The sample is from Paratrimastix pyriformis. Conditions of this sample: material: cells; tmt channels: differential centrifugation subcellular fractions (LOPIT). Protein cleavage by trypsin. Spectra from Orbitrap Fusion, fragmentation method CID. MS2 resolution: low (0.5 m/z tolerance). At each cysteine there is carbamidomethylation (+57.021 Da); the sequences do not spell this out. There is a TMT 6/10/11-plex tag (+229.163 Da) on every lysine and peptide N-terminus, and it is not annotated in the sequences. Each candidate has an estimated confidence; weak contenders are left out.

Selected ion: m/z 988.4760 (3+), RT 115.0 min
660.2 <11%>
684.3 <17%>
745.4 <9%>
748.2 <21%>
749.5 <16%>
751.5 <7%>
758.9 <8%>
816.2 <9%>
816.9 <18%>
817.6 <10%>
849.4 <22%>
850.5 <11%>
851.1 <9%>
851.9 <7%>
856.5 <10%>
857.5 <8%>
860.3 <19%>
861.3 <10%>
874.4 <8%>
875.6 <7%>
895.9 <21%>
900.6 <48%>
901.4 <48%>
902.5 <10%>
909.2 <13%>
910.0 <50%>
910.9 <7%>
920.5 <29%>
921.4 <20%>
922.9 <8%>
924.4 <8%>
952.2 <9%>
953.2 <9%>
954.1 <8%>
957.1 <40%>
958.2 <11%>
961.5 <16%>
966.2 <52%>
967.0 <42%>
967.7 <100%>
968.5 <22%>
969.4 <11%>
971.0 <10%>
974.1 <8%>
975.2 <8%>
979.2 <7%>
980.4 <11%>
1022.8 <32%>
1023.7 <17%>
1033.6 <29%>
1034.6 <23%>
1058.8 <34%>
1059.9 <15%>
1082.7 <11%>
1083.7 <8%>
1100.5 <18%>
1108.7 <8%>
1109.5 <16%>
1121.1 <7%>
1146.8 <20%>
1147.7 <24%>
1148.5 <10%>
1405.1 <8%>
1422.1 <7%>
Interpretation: DLSDTINACHCDSVIIATPM(+15.99)DLTR
Confidence: 0.90
Modifications: oxidation on M20
Mass error: +0.8 ppm
Intensity explained: 37%
Cleavages seen: 10 of 23
Measured neutral mass: 2962.406 Da
Residues whose order the peaks leave open: D1-D4, T5-I6, N7-A8, C9-C11, D12-S13, P19-R24
Peak identities: 660.2 b4, 748.2 y6, 758.9 b11^2, 849.4 y7, 850.5 y7+i, 851.1 b13-H2O^2, 856.5 b6-H2O, 860.3 b13^2, 874.4 b6, 900.6 b14-H2O^2, 920.5 y8, 921.4 y8+i, 953.2 y16^2, 957.1 b15-H2O^2, 966.2 b15^2, 1022.8 b16^2, 1033.6 y9, 1034.6 y9+i, 1108.7 b18^2, 1146.8 y10